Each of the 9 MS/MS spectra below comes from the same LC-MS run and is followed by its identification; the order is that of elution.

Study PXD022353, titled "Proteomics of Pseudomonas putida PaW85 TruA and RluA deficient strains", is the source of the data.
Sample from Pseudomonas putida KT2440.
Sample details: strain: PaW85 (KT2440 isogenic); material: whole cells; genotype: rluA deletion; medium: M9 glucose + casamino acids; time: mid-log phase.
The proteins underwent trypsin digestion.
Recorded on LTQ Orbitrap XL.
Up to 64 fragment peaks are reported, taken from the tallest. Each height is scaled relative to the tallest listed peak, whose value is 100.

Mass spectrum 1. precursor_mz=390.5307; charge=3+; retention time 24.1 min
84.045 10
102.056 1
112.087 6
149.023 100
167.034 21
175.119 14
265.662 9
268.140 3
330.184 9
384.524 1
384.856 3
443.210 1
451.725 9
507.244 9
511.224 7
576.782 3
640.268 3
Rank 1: (-17.03)-QRNEEQARR 0.99
Intensity explained: 37%
Cleavages seen: 4 of 8
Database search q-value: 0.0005
Protein match: Translation initiation factor IF-2 (infB, Q88DV7)
Location: 128-136
Neutral mass: 1168.570 Da
Stretches of unproven order: Q1-R2, N3-E4, Q6-R8
Fragment matches:
m/z 175.119: y1
m/z 265.662: y4++
m/z 330.184: y5++
m/z 451.725: y7++
m/z 268.140: b2
m/z 511.224: b4
m/z 640.268: b5
m/z 443.210: y7-NH3++
m/z 84.045: a1
m/z 384.524: prec-H2O+++
m/z 384.856: prec-NH3+++
m/z 102.056: immonium E
m/z 112.087: immonium R-NH3

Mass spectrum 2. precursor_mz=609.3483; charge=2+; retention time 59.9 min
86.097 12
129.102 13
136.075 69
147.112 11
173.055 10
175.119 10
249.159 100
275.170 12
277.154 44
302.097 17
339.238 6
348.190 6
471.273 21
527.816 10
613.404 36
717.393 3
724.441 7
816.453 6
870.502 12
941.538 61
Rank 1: YLAEQPLKGAK 0.99
Intensity explained: 89%
Cleavages seen: 6 of 10
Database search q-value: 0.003
Protein match: Adenosylhomocysteinase (ahcY, A5WA09)
Location: 45-55
Neutral mass: 1216.682 Da
Stretches of unproven order: E4-Q5, P6-K8, G9-A10
Fragment matches:
m/z 147.112: y1
m/z 275.170: y3
m/z 613.404: y6
m/z 870.502: y8
m/z 941.538: y9
m/z 471.273: y9++
m/z 527.816: y10++
m/z 277.154: b2
m/z 348.190: b3
m/z 129.102: y1-H2O
m/z 249.159: a2
m/z 339.238: int. PLK
m/z 86.097: immonium L/I
m/z 136.075: immonium Y

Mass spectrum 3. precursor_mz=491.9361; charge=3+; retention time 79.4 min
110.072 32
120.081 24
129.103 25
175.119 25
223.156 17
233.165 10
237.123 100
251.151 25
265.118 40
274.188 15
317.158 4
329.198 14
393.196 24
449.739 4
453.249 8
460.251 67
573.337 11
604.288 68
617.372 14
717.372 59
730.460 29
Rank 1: KKDEALDTLGEVR 0.90
Intensity explained: 23%
Cleavages seen: 5 of 12
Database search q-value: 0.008
Protein match: Poly granule-associated protein (PP_5008, Q88D20)
Location: 8-20
Neutral mass: 1472.786 Da
Stretches of unproven order: D3-T8, G10-E11
Fragment matches:
m/z 175.119: y1
m/z 274.188: y2
m/z 460.251: y4
m/z 573.337: y5
m/z 129.103: b2++

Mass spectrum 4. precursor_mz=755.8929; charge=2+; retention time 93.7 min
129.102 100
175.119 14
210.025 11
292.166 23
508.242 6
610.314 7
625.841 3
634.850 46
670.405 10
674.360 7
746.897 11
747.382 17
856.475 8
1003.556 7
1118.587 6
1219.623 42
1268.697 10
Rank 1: YKTDFWNGRPVK 0.99
Intensity explained: 74%
Cleavages seen: 6 of 11
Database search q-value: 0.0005
Protein match: Ribosomal protein uS12 methylthiotransferase RimO (rimO, Q88NL0)
Location: 206-217
Neutral mass: 1509.771 Da
Stretches of unproven order: N7-K12
Fragment matches:
m/z 670.405: y6
m/z 856.475: y7
m/z 1003.556: y8
m/z 1118.587: y9
m/z 1219.623: y10
m/z 610.314: y10++
m/z 674.360: y11++
m/z 292.166: b2
m/z 508.242: b4
m/z 129.102: y1-H2O
m/z 746.897: prec-H2O++
m/z 747.382: prec-NH3++

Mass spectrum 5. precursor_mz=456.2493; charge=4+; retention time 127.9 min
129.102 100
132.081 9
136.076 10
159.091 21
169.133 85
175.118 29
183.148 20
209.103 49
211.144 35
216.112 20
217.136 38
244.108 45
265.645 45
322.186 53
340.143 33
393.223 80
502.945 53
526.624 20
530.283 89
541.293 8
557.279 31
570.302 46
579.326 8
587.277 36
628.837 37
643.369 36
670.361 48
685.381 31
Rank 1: IMAHLAKDEGLLHAFR 0.99
Intensity explained: 57%
Cleavages seen: 10 of 15
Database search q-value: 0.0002
Protein match: DNA polymerase I (polA, Q88RK6)
Location: 700-715
Neutral mass: 1820.968 Da
Stretches of unproven order: A6-L11
Fragment matches:
m/z 175.118: y1
m/z 322.186: y2
m/z 393.223: y3
m/z 530.283: y4
m/z 265.645: y4++
m/z 643.369: y5
m/z 628.837: y11++
m/z 685.381: y12++
m/z 502.945: y13+++
m/z 526.624: y14+++
m/z 570.302: y15+++
m/z 217.136: a2
m/z 209.103: int. AH
m/z 340.143: int. MAH

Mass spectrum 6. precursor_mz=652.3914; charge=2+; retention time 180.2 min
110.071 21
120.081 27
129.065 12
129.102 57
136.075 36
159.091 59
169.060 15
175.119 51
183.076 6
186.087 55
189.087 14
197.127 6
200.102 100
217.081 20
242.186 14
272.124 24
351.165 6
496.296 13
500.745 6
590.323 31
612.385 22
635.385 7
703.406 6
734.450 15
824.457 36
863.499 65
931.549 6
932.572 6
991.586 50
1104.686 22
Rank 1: AQLKEVLSFLR 0.99
Intensity explained: 46%
Cleavages seen: 6 of 10
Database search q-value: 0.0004
Protein match: NADH-quinone oxidoreductase subunit C/D (nuoC, Q88FH5)
Location: 49-59
Neutral mass: 1302.768 Da
Stretches of unproven order: A1-Q2, L7-L10
Fragment matches:
m/z 175.119: y1
m/z 635.385: y5
m/z 734.450: y6
m/z 863.499: y7
m/z 991.586: y8
m/z 496.296: y8++
m/z 1104.686: y9
m/z 200.102: b2
m/z 183.076: b2-NH3
m/z 242.186: int. LK
m/z 120.081: immonium F

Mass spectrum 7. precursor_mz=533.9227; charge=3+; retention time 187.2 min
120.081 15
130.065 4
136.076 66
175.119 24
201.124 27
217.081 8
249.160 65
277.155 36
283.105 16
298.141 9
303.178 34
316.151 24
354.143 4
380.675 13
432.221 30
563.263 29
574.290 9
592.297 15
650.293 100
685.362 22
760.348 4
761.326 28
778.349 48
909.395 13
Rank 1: YLVSEVMQSMEQR 0.99
Intensity explained: 86%
Cleavages seen: 9 of 12
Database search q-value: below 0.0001
Protein match: Probable malate:quinone oxidoreductase 1 (mqo1, Q88PU7)
Location: 359-371
Neutral mass: 1598.746 Da
Stretches of unproven order: Y1-L2, V3-E5
Fragment matches:
m/z 175.119: y1
m/z 303.178: y2
m/z 432.221: y3
m/z 563.263: y4
m/z 650.293: y5
m/z 778.349: y6
m/z 909.395: y7
m/z 277.155: b2
m/z 592.297: b5
m/z 760.348: y6-H2O
m/z 761.326: y6-NH3
m/z 380.675: y6-H2O++
m/z 574.290: b5-H2O
m/z 249.160: a2
m/z 217.081: int. SE
m/z 298.141: int. VSE-H2O
m/z 316.151: int. VSE
m/z 136.076: immonium Y

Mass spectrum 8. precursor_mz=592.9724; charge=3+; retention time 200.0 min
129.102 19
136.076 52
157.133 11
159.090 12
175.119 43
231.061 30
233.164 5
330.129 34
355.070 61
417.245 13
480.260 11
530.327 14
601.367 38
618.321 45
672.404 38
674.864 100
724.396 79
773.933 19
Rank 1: DDVVIFEGELESLRR 0.90
Intensity explained: 56%
Cleavages seen: 5 of 14
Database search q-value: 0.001
Protein match: Translation initiation factor IF-2 (infB, Q88DV7)
Location: 790-804
Neutral mass: 1775.895 Da
Stretches of unproven order: F6-R14
Fragment matches:
m/z 175.119: y1
m/z 618.321: y10++
m/z 674.864: y11++
m/z 724.396: y12++
m/z 773.933: y13++
m/z 231.061: b2
m/z 330.129: b3

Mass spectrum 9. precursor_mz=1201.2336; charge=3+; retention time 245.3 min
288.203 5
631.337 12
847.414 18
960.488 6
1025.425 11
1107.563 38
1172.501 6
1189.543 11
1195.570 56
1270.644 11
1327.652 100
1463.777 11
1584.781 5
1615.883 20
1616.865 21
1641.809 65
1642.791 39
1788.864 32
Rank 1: EFFDSQRDFKNDGNLFGGSIGYFLTDDVELR 0.90
Intensity explained: 78%
Cleavages seen: 12 of 30
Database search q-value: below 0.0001
Protein match: Outer membrane porin F (oprF, Q88L46)
Location: 39-69
Neutral mass: 3600.679 Da
Stretches of unproven order: E1-D8, K10-L15, G18-I20, T25-D26, D27-E29, L30-R31
Fragment matches:
m/z 288.203: y2
m/z 631.337: y5
m/z 847.414: y7
m/z 960.488: y8
m/z 1107.563: y9
m/z 1270.644: y10
m/z 1327.652: y11
m/z 1584.781: y14
m/z 1641.809: y15
m/z 1788.864: y16
m/z 1025.425: b8
m/z 1172.501: b9
m/z 1195.570: prec-NH3+++